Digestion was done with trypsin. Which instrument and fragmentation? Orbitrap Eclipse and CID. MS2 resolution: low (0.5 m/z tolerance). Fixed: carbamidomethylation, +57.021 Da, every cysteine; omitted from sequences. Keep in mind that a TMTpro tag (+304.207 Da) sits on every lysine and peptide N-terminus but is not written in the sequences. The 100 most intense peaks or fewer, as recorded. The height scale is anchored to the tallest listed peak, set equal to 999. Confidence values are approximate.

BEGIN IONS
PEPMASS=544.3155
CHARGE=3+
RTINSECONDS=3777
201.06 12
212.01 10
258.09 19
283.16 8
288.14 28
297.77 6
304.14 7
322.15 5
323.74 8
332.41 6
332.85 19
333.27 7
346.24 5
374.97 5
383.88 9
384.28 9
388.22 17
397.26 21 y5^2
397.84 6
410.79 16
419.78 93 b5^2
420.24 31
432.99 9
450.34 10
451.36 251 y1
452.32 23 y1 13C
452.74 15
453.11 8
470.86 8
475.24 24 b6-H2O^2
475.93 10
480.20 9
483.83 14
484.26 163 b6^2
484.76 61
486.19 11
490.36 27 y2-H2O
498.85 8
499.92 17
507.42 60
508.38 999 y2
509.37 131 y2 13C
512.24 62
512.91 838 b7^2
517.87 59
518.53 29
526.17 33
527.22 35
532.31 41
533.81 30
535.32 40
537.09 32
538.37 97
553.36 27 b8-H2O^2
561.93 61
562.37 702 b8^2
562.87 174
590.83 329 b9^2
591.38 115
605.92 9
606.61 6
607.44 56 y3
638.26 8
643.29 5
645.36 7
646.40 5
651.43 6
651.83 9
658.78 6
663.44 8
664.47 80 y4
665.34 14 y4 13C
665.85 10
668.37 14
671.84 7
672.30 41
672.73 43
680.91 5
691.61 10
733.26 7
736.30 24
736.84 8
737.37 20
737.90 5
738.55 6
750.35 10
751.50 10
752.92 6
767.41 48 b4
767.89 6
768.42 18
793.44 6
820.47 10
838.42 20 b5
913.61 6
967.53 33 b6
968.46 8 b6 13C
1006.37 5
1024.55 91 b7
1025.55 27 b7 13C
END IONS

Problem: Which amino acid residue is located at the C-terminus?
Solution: K (lysine).

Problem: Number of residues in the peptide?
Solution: Residue count: 10.

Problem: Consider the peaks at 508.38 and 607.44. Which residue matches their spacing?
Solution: The spacing comes out at 99.06. That corresponds to valine (V), residue mass 99.07.

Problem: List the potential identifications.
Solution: YAEVAEGVGK
Conf.: almost certain, 99%

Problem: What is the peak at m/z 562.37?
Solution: m/z 562.37 is b8^2: the first 8 residues (YAEVAEGV), charge 2+.

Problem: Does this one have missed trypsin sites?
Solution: None.